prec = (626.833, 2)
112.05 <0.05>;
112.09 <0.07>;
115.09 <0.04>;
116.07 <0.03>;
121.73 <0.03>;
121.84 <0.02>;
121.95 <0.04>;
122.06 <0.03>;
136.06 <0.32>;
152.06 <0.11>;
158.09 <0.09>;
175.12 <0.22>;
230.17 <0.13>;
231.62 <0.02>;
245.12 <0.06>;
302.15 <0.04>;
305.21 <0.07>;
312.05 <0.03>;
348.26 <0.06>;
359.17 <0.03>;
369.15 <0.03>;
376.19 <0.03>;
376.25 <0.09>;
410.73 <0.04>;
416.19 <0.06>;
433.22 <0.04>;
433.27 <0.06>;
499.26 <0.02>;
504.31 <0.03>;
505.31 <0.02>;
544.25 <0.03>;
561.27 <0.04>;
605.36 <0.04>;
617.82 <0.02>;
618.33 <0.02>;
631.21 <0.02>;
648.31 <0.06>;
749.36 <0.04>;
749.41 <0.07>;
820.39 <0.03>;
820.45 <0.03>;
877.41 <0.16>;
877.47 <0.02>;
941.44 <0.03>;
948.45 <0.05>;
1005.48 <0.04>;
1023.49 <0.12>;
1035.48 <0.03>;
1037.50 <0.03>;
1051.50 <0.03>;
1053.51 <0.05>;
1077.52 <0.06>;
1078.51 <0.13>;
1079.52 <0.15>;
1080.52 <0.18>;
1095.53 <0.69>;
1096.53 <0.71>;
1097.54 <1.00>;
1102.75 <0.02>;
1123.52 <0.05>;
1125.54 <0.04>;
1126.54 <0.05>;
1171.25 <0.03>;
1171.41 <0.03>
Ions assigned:
y1	175.12
y11	877.41
b1	376.25
y1-NH3	158.09
b6	749.41
whole tag	305.21
imm R-NH3	112.09
y2-NH3	245.12
y5-NH3	416.19
y8	648.31
b2	433.27
a1	348.26
y5	433.22
y9	749.36
b4	605.36
y7	561.27
y3-NH3	302.15
b3	504.31
y10	820.39
b7	820.45
y4	376.19
y4-NH3	359.17
y7-NH3	544.25
b8	877.47
parent-H2O(2+) M+1	618.33
parent-H2O(2+)	617.82
Candidate peptides: {"[+304.2071]-AGATSGAGGGSR": "confident, 99%"}
Formula: C43[13C]7H86N16[15N]2O19; Calculated mass: 1251.6492 Da; Intensity explained: 25%; Backbone bonds with an ion: 9 of 11; From protein: Transcription factor SOX-11 (SOX11, P35716); Residues: 299-310; Observed mass: 1251.651 Da; Residues whose order the peaks leave open: G9-S11

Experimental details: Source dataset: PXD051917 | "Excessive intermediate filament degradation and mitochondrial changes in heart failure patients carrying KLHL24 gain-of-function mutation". This sample is of Homo sapiens origin. Protein digestion was performed with trypsin. Acquisition details: instrument Orbitrap Exploris 480, fragmentation HCD.